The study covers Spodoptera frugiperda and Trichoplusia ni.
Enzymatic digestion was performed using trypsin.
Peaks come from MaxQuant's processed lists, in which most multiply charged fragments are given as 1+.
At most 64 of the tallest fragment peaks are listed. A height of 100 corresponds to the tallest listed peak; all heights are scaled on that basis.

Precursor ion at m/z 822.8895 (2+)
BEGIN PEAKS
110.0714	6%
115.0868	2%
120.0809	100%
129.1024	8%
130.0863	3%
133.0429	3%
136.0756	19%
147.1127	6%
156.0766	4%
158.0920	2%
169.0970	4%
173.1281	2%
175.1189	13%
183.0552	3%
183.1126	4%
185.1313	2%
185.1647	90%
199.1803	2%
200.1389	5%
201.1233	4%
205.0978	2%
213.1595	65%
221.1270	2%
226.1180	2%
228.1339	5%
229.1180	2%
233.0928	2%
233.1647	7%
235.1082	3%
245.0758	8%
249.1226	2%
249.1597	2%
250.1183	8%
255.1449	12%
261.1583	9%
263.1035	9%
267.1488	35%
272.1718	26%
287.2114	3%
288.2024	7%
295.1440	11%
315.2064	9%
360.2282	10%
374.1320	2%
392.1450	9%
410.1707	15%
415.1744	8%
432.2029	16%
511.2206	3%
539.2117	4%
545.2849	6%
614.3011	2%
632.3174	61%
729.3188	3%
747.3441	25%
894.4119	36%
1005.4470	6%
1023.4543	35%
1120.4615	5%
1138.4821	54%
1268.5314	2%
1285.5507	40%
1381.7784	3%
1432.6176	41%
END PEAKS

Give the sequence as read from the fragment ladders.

The precursor ion at m/z 822.8895 carries charge 2+, so its neutral mass is 1643.764 Da.

y ladder (C-terminus first), start = water + proton (19.018):
y1 175.1189: +156.1011 = R
y2 272.1718: +97.0529 = P
y3 432.2029: +160.0311 = C(+57.02)
y4 545.2849: +113.0820 = L/I
y5 632.3174: +87.0325 = S
y6 747.3441: +115.0267 = D
y7 894.4119: +147.0678 = F
y8 1023.4543: +129.0424 = E
y9 1138.4821: +115.0278 = D
y10 1285.5507: +147.0686 = F
y11 1432.6176: +147.0669 = F
From the last y ion to the intact peptide (MH+): 212.15 = possibly L/I + V (order not shown)

b-ion series, N-terminus onward, starting at 1.007 (a proton):
b2 213.1595: +212.1522 = possibly L/I + V (order not shown)
b3 360.2282: +147.0687 = F

The steps fix <212.1522>FFDEFDSLC(+57.02)PR, where a mass stands for residues that they leave open. Read L as L or I.

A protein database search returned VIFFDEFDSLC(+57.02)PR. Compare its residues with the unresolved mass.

212.1522 Da is VI, whose residues add up to 212.152.
The peptide's calculated mass is 1643.765 Da.

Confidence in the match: 99%
Peak assignments:
- imm F, 120.0809
- imm C(cam), 133.0429
- y1-NH3, 158.0920
- internal SL-CO, 173.1281
- y1, 175.1189
- internal SL-H2O, 183.1126
- a2, 185.1647
- internal SL, 201.1233
- b2, 213.1595
- internal IF-CO, 233.1647
- internal FD-CO, 235.1082
- internal DE, 245.0758
- y2-NH3, 255.1449
- internal IF, 261.1583
- internal FD, 263.1035
- internal FF-CO, 267.1488
- y2, 272.1718
- internal FF, 295.1440
- b3, 360.2282
- internal FDE-H2O, 374.1320
- internal FDE, 392.1450
- internal FFD, 410.1707
- y3-NH3, 415.1744
- y3, 432.2029
- internal FFDE, 539.2117
- y4, 545.2849
- y5-H2O, 614.3011
- y5, 632.3174
- y6, 747.3441
- y7, 894.4119
- y8-H2O, 1005.4470
- y8, 1023.4543
- y9-H2O, 1120.4615
- y9, 1138.4821
- y10-NH3, 1268.5314
- y10, 1285.5507
- y11, 1432.6176